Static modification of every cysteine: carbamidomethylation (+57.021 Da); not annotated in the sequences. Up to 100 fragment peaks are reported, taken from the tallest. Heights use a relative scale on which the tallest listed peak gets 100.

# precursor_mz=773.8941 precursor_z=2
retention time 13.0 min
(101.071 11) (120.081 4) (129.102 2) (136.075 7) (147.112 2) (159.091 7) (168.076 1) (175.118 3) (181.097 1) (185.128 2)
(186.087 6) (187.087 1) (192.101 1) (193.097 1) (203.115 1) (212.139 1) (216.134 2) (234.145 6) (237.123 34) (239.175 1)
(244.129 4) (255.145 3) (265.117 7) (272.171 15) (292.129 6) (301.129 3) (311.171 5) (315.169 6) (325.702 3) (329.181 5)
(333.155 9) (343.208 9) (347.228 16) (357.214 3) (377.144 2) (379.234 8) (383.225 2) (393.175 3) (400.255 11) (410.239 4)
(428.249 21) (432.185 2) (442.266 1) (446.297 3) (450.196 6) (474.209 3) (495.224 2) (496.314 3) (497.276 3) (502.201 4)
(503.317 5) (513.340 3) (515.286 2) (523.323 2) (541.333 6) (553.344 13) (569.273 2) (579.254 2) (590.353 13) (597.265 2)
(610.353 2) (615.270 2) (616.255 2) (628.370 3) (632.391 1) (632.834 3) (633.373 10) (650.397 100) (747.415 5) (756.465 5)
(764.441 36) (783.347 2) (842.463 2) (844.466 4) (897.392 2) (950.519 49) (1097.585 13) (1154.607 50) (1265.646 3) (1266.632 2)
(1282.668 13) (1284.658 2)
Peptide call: TYQGFWNPPLAPR (confident)
Elemental formula: C74H103N19O18
Share of listed intensity explained: 71%
Bonds covered: 10 of 12
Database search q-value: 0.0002
Measured neutral mass: 1545.774 Da
Residues whose order the peaks leave open: T1-Y2, P9-L10
Matched peaks: Imm-Q (101.071) | Imm-F (120.081) | Imm-Y (136.075) | Imm-W (159.091) | y_1 (175.118) | int. LA (185.128) | int. QG (186.087) | a_2 (237.123) | y_2-NH3 (255.145) | b_2 (265.117) | y_2 (272.171) | int. YQ (292.129) | int. WN (301.129) | y_6++ (325.702) | int. QGF (333.155) | y_3 (343.208) | int. PPLA (379.234) | b_3 (393.175) | b_4-H2O (432.185) | b_4 (450.196) | y_5 (553.344) | a_5 (569.273) | b_5-H2O (579.254) | b_5 (597.265) | y_6-NH3 (633.373) | y_6 (650.397) | y_7-NH3 (747.415) | y_7 (764.441) | b_6 (783.347) | b_7 (897.392) | y_8 (950.519) | y_9 (1097.585) | y_10 (1154.607) | y_11-NH3 (1265.646) | y_11 (1282.668)

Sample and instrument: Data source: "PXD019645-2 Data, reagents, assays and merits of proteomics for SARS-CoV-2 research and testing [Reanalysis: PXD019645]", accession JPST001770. Digested with trypsin. Measurements were performed with Orbitrap Fusion Lumos as the instrument.